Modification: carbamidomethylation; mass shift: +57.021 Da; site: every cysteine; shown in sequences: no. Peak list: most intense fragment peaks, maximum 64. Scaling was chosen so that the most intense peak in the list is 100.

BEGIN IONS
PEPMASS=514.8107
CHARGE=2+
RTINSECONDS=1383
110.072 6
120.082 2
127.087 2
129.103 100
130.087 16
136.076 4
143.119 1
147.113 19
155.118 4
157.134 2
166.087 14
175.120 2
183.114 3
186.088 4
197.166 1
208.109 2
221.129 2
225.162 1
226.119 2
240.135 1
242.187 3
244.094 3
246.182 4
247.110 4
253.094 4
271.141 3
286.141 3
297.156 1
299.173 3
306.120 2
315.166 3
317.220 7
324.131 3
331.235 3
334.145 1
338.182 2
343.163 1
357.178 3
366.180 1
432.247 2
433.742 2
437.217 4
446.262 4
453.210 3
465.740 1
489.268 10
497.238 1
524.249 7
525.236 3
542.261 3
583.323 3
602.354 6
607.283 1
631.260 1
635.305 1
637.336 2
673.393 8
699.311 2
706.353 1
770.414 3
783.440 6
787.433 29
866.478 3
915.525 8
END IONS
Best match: IKNALGDAVK
Estimated probability: 99%
PTMs: none; Bond coverage: 9 of 9
Fragment matches: y1 at 147.113, y2 at 246.182, y3 at 317.220, y4 at 432.247, y5 at 489.268, y6 at 602.354, y7 at 673.393, y8 at 787.433, y9 at 915.525, b2 at 242.187, b8 at 783.440, y1-H2O at 129.103, y1-NH3 at 130.087, y8-NH3 at 770.414, b2-NH3 at 225.162, internal-GDA at 244.094, internal-LGD at 286.141, internal-NAL at 299.173, internal-GDAV at 343.163, internal-ALGD at 357.178
Probably co-isolated: VM(ox)SLHDAIK [z=2] - b2 at 247.110, y3 at 331.235, b3 at 334.145, y4 at 446.262, y5 at 583.323, b6 at 699.311

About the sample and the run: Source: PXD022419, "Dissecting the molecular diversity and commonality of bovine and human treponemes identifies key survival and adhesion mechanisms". Experimental condition: material: cell pellet. Protease used: trypsin. Note that the instrument was Q Exactive.